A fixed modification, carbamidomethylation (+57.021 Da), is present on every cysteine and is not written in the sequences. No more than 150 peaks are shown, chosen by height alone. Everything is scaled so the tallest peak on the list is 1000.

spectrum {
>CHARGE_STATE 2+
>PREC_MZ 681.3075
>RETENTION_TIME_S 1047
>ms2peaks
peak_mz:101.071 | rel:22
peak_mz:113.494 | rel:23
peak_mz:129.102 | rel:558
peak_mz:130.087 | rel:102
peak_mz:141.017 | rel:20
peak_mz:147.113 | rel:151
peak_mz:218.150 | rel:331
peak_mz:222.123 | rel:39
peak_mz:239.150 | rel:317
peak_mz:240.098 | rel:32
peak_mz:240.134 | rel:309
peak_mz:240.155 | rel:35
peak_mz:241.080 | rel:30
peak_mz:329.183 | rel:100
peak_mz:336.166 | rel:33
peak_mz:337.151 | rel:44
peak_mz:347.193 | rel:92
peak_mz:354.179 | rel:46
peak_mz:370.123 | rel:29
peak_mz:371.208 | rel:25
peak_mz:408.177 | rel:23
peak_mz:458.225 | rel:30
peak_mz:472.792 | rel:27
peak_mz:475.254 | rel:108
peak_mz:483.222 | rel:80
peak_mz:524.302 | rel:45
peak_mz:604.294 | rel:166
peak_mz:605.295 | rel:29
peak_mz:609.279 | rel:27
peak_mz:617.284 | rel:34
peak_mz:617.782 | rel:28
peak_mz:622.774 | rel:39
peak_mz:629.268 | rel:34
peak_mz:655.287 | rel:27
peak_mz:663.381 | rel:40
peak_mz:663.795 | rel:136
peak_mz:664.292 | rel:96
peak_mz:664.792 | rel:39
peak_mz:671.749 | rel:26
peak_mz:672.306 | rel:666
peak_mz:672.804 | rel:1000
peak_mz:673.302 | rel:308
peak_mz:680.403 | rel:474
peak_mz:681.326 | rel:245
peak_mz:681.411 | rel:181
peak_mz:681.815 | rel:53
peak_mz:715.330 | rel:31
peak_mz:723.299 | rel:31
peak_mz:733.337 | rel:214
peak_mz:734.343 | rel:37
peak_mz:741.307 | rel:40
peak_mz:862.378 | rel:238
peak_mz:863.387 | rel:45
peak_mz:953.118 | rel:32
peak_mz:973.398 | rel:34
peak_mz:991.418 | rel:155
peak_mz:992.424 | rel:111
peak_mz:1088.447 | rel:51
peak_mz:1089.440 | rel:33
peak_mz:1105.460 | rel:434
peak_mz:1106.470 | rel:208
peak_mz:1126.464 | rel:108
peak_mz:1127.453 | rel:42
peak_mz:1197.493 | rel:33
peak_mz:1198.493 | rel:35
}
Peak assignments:
mz,ion
147.11,y1
218.15,y2
347.19,y3
475.25,y4
604.29,y5
733.34,y6
862.38,y7
991.42,y8
1105.46,y9
617.28,y10++
371.21,b3
129.10,y1-H2O
130.09,y1-NH3
329.18,y3-H2O
458.23,y4-NH3
715.33,y6-H2O
973.40,y8-H2O
1088.45,y9-NH3
239.15,b2-H2O
240.13,b2-NH3
354.18,b3-NH3
483.22,b4-NH3
741.31,b6-NH3
1126.46,b9-H2O
1127.45,b9-NH3
1197.49,b10-H2O
1198.49,b10-NH3
101.07,a1
672.31,precursor-H2O++
672.80,precursor-NH3++
240.16,b2-H2O isotope
605.30,y5 isotope
617.78,y10++ isotope
673.30,precursor-NH3++ isotope
734.34,y6 isotope
863.39,y7 isotope
992.42,y8 isotope
1106.47,y9 isotope
Possible sequences:
1. QKNEEEEQEAK, secure
PTMs: none | Intensity explained: 77% | Cleavages seen: 10 of 10 | Source protein: Phosphatase and actin regulator 2 (PHACTR2, O75167) | Protein positions: 538-548

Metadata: The material is from Homo sapiens. The sample: material: cell line; strain: PEO4. Proteolysis: trypsin. The technique used to fragment the peptides was HCD.